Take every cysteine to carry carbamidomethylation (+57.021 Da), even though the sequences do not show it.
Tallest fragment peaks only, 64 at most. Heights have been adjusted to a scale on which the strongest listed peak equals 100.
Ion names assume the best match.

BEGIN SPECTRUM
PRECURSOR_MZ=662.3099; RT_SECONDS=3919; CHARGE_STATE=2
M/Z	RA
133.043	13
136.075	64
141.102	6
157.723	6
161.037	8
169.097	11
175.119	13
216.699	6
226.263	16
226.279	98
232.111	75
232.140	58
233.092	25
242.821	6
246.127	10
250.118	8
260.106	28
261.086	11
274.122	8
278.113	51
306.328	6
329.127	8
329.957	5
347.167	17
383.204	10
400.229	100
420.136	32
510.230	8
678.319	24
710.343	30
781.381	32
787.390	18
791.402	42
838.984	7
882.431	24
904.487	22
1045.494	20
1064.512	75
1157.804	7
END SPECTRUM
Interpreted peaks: 175.119 [y1] | 400.229 [y3] | 678.319 [y5] | 791.402 [y6] | 904.487 [y7] | 1064.512 [y8] | 260.106 [b2] | 420.136 [b3] | 383.204 [y3-NH3] | 133.043 [a1] | 232.111 [a2] | 246.127 [int(CI-CO)] | 274.122 [int(CI)] | 136.075 [Y immonium]
Peptide candidates:
- CVCIIYDPQR, almost certain, 99%
Modified residues: only the fixed ones | Formula: C56H90N16O17S2 | Monoisotopic mass: 1322.6111 Da | Error: -4.4 ppm | Matched intensity: 51% | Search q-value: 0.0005 | Source protein: Eukaryotic translation initiation factor 3 subunit H (CHLRE_16g676314v5, A8JBC8) | Observed mass: 1322.605 Da

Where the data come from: Species in the dataset: Synechocystis sp. PCC 6803 and Chlamydomonas reinhardtii. Sample conditions: extract: co-immunoprecipitation eluate, in-gel trypsin digest. Protein digestion was performed with trypsin. Fragmentation was done with HCD.